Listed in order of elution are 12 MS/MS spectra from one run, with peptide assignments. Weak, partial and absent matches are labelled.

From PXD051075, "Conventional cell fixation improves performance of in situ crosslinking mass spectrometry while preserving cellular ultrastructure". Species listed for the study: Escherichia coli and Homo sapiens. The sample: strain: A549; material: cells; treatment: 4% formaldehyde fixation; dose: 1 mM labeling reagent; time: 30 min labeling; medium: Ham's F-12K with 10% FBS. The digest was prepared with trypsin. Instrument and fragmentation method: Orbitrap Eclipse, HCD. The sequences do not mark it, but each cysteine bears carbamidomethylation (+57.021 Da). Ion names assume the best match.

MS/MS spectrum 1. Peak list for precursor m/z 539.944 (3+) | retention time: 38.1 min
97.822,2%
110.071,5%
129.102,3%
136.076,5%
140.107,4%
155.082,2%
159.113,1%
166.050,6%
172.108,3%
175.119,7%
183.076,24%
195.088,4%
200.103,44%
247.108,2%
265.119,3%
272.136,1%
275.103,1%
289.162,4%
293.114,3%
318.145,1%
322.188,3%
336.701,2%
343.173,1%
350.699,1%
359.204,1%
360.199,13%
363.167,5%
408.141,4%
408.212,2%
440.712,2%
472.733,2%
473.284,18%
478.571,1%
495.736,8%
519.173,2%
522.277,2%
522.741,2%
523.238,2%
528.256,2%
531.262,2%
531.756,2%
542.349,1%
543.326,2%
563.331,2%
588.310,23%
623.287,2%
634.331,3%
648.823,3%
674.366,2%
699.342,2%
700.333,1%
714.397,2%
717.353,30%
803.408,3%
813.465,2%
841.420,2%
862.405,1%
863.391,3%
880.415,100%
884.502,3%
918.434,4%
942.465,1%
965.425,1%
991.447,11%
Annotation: y1 +R 175.119; y3 +SP 359.204; y4 +K(prop) 543.326; y5 +M 674.366; y6 +E 803.408; y7 +D 918.434; y8++ +H 528.256; y11++ +GLA 648.823; y12++ +H 717.353; y12+++ 478.571; b2 +K(prop)H 322.188; b5 +GLA 563.331; b6++ +H 350.699; b7++ +D 408.212; b8++ +E 472.733; H immonium 110.071
First choice: K(prop)HGLAHDEMK(prop)SPR
Probability correct: 0.85

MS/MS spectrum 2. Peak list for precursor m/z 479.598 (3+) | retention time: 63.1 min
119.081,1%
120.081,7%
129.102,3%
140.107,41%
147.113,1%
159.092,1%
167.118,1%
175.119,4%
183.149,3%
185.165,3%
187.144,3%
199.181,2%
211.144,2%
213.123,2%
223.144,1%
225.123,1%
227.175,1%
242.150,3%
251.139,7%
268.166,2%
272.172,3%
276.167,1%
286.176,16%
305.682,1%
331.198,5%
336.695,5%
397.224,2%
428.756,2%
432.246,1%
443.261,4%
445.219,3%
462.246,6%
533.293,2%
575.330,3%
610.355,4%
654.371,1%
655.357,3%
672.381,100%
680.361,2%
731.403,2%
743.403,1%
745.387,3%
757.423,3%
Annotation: y1 +K 147.113; y3 +PS 331.198; y4 +T 432.246; y5 +T 533.293; y6 +F 680.361; b5 610.355; b5++ 305.682; b6 +F 757.423; y1-H2O 129.102; F immonium 120.081
First choice: K(prop)PEAKFFTTPSK
Probability correct: 0.30
Other candidates: KPEAK(prop)FFTTPSK, 0.10
Localization is not certain.

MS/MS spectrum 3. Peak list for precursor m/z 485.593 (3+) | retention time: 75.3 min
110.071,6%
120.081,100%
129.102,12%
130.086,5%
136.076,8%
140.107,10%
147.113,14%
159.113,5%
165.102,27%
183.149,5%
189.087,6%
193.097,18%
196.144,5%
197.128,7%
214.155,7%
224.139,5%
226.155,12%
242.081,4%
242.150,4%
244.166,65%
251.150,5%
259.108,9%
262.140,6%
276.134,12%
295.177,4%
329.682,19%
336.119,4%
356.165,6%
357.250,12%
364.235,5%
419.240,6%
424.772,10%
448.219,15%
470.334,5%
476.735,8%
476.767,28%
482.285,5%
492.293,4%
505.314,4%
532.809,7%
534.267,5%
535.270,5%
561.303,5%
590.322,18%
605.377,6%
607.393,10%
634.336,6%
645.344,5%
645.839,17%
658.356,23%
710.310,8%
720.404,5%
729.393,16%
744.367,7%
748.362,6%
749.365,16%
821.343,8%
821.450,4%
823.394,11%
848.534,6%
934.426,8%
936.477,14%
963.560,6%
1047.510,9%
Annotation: y1 +K 147.113; y2 +P 244.166; y3 +L 357.250; y4 +L 470.334; y5 +H 607.393; y7 +GK(prop) 848.534; y7++ 424.772; y8 +D 963.560; y8++ 482.285; y9++ +T 532.809; y10++ +D 590.322; b2 +FQ 276.134; y1-H2O 129.102; y1-NH3 130.086; y2-H2O 226.155; y11-H2O++ 645.344; b2-NH3 259.108; int GK(prop)-CO 214.155; int GK(prop) 242.150; int HL 251.150; int HLL 364.235; int GK(prop)HL 492.293; H immonium 110.071; F immonium 120.081
First choice: FQDTDGK(prop)HLLPK
Probability correct: 0.90

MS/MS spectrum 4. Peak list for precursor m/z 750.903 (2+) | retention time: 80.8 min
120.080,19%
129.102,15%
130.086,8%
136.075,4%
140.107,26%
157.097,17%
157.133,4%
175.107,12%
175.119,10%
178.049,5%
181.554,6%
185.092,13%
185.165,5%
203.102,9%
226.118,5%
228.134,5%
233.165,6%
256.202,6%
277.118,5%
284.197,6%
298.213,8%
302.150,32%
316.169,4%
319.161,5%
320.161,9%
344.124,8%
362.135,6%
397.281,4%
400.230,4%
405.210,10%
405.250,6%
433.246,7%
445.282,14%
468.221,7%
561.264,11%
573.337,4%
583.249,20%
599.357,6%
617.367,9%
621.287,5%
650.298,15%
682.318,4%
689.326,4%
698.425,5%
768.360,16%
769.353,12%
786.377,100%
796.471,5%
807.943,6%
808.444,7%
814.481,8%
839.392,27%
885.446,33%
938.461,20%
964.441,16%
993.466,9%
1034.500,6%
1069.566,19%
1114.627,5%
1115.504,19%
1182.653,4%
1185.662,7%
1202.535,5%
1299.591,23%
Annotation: y7 796.471; y1-H2O 129.102; y1-NH3 130.086; F immonium 120.080
First choice: LGCFNLTVK(prop)GHAK
Probability correct: 0.35

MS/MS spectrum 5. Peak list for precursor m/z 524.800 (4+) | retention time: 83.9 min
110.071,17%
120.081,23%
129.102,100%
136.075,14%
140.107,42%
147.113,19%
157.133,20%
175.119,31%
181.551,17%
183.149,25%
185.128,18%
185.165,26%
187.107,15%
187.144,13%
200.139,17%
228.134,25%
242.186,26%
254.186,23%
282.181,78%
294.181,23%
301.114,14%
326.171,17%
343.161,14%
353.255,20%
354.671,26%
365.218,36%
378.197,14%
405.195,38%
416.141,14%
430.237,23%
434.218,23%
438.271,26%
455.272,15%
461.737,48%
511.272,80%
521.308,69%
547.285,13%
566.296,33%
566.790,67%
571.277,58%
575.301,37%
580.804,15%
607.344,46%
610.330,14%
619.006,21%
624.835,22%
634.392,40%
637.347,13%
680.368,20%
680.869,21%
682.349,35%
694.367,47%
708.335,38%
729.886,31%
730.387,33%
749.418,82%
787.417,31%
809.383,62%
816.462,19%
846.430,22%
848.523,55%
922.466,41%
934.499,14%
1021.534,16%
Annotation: y1 +R 175.119; y3 +MQ 434.218; y4 +H 571.277; y5 +H 708.335; y5++ 354.671; y6 +T 809.383; y6++ 405.195; y7 +I 922.466; y7++ 461.737; y8 +V 1021.534; y8++ 511.272; y9++ +Q 575.301; y10++ +V 624.835; y11++ +D 682.349; y13++ +PI 787.417; y15+++ +PK(prop) 619.006; b2 +LK 242.186; b7 848.523; y9-H2O++ 566.296; y9-NH3++ 566.790; y12-H2O++ 729.886; int VQ-CO 200.139; int VQ 228.134; int PK(prop)-CO 254.186; int PK(prop) 282.181; int PID 326.171; int DVQ 343.161; int PK(prop)PID 607.344; H immonium 110.071; y12-H2O++ isotope 730.387
First choice: LKPK(prop)PIDVQVITHHMQR
Probability correct: 0.70
Other candidates: LK(prop)PKPIDVQVITHHMQR, 0.15
Localization is not certain.

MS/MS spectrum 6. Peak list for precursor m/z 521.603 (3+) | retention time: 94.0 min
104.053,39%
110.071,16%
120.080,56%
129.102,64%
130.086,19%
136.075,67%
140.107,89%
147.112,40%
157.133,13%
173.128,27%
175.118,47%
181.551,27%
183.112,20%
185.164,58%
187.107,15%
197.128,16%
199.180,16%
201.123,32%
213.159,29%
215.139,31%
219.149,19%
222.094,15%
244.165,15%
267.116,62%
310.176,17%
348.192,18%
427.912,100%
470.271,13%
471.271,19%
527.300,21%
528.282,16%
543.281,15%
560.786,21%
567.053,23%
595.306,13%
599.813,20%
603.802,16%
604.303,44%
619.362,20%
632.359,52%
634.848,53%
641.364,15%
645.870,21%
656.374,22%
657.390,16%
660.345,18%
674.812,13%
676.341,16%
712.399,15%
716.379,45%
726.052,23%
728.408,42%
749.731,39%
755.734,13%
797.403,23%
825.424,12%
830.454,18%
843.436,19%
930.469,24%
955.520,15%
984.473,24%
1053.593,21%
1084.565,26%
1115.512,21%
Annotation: y1 +K 147.112; y2 +Y 310.176; y4 +AF 528.282; y5 +K 656.374; y8 +EGL 955.520; y9 +E 1084.565; y10++ +K(prop) 634.848; y11++ +Y 716.379; y1-H2O 129.102; y1-NH3 130.086; a2 267.116; M immonium 104.053; F immonium 120.080; Y immonium 136.075
First choice: MYK(prop)EEGLKAFYK
Probability correct: 0.90

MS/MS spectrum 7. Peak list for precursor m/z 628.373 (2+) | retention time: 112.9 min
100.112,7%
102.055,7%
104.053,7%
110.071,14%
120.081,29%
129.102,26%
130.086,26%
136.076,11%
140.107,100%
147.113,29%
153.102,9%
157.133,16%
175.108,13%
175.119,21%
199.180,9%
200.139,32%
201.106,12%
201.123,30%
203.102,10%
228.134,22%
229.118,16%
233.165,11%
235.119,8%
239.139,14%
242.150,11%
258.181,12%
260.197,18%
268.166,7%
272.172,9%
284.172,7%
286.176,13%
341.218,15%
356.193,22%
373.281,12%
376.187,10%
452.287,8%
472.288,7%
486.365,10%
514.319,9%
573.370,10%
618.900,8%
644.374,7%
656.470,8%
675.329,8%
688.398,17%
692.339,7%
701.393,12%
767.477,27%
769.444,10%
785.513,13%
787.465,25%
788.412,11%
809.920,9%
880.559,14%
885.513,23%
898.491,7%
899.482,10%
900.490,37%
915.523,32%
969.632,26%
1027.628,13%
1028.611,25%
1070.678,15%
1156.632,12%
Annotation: y1 +R 175.119; y4 +LTK(prop) 573.370; y5 +D 688.398; y6 +V 787.465; y7 +Q 915.523; y8 +L 1028.611; b2 +NL 228.134; b3 +L 341.218; y7-NH3 898.491; a2 200.139
First choice: NLLQVDLTK(prop)R
Probability correct: 0.90

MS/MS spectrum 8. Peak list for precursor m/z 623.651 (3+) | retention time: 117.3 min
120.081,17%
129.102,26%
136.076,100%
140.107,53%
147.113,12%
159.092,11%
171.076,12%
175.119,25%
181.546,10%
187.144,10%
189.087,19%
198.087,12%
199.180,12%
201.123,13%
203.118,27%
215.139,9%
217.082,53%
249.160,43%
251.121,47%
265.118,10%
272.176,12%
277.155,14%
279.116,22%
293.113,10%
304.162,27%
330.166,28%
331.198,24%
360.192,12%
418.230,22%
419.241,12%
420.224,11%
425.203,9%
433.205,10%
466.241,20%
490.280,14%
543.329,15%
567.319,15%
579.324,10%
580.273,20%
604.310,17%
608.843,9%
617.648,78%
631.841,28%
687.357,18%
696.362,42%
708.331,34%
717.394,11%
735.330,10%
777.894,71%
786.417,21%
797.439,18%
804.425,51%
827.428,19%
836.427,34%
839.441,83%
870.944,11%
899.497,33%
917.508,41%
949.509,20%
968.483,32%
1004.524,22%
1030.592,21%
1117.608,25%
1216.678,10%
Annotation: y1 +R 175.119; y2 +E 304.162; y3 +E 433.205; y4 +F 580.273; y5 +Q 708.331; y6 +K 836.427; y7 +L 949.509; y8++ +K(prop) 567.319; y9++ +E 631.841; y10++ +E 696.362; y11++ +Y 777.894; y12++ +V 827.428; y13++ +S 870.944; y10-H2O++ 687.357; b2-H2O 198.087; p-H2O+++ 617.648; F immonium 120.081; Y immonium 136.076
First choice: QSVYEEK(prop)LKQFEER
Probability correct: 0.90

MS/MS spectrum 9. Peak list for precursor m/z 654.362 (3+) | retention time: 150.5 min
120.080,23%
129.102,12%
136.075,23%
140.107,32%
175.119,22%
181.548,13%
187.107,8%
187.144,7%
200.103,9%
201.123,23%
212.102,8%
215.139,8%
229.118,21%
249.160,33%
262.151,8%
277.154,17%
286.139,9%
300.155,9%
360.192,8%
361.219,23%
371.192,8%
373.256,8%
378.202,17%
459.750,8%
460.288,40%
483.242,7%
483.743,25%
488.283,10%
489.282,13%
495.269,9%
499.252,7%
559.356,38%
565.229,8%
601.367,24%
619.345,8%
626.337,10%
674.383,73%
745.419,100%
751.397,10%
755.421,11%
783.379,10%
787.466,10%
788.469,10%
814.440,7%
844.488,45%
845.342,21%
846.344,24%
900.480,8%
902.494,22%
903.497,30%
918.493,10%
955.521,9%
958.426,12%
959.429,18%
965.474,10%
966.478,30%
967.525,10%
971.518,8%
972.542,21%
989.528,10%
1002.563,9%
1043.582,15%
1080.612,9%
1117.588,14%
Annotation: y1 +R 175.119; y2 +S 262.151; y3 +V 361.219; y4 +V 460.288; y5 +V 559.356; y6 +D 674.383; y7 +A 745.419; y8 +V 844.488; y9 +Q 972.542; y10 +A 1043.582; b2 +LY 277.154; b3 +T 378.202; b5 +LQ 619.345; b7 +DK(prop) 918.493; b7++ 459.750; b8 +A 989.528; b8++ 495.269; b9 +Q 1117.588; b13++ 751.397; y9-NH3 955.521; b3-H2O 360.192; b7-H2O 900.480; b8-H2O 971.518; a2 249.160; int VS 187.107; int TL-CO 187.144; int AQ 200.103; int TL 215.139; int VAD 286.139; int DK(prop) 300.155; int DK(prop)A 371.192; int QDK(prop)A 499.252; Y immonium 136.075
First choice: LYTLQDK(prop)AQVADVVVSR
Probability correct: 0.90

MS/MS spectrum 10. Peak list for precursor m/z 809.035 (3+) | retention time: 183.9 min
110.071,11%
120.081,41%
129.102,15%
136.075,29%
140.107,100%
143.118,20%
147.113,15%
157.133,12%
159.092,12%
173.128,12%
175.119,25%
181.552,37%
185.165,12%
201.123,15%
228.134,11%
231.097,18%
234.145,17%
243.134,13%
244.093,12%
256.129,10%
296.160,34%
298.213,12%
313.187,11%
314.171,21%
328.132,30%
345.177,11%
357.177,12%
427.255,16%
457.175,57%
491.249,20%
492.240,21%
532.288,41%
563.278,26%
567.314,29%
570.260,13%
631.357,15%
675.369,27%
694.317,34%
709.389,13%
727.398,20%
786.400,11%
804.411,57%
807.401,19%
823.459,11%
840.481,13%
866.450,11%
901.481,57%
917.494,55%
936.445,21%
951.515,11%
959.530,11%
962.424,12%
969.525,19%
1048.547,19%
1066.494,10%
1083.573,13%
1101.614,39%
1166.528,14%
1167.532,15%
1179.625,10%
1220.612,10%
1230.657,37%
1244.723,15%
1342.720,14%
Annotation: y1 +R 175.119; y3 +WM 492.240; y4 +A 563.278; y5 +M 694.317; y6 +L 807.401; y7 +E 936.445; y9 +TE 1166.528; b3 +SPA 256.129; a3 228.134; W immonium 159.092; y9 isotope 1167.532
First choice: SPAAECLSEK(prop)ETEELMAWMR with an M+1 precursor
Probability correct: 0.40

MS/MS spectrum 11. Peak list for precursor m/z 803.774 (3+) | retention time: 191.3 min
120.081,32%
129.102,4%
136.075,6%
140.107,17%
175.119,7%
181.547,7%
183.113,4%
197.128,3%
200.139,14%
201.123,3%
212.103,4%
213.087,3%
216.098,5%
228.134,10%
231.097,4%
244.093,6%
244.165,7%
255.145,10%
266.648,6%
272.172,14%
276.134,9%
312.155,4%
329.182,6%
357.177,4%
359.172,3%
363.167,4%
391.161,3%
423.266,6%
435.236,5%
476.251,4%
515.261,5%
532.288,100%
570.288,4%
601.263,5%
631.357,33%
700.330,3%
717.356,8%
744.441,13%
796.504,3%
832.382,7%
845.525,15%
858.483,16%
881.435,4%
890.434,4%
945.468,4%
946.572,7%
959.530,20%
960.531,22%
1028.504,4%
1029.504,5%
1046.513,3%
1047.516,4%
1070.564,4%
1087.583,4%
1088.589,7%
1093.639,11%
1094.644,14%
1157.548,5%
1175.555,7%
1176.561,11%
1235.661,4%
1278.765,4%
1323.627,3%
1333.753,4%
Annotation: y1 +R 175.119; y6 845.525; y6++ 423.266; y7 +T 946.572; y8 +F 1093.639; b2 +QV 228.134; a2 200.139; F immonium 120.081; Y immonium 136.075; y8 isotope 1094.644
First choice: QVLEGEEIAYK(prop)FTPK(prop)YILR
Probability correct: 0.30

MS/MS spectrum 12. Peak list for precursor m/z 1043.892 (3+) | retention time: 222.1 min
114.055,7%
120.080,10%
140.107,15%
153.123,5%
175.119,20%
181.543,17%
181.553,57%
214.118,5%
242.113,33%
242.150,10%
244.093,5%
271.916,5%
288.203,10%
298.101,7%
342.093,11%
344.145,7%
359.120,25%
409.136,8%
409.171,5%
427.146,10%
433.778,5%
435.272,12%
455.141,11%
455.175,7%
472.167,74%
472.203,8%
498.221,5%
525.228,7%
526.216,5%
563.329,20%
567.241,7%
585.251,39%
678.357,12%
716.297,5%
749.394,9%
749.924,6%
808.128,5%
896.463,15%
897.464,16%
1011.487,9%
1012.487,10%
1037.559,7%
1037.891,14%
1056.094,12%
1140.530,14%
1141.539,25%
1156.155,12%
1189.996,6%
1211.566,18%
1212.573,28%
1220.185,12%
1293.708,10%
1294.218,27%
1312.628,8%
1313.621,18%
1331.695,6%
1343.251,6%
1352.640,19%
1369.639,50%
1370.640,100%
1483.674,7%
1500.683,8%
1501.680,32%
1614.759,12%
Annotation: y1 +R 175.119; y13++ 749.924; y18++ 1056.094; y20++ +SL 1156.155; y21++ +Q 1220.185; y22++ +F 1293.708; y23++ +V 1343.251; b3-NH3 298.101; b4-NH3 427.146; b5-H2O 525.228; b5-NH3 526.216; b13-H2O++ 749.394; p-H2O+++ 1037.559; p-NH3+++ 1037.891; F immonium 120.080; y22++ isotope 1294.218
First choice: QGEEVFQSLSK(prop)ILDVASLEVLNEVNRR with an M+1 precursor
Probability correct: 0.40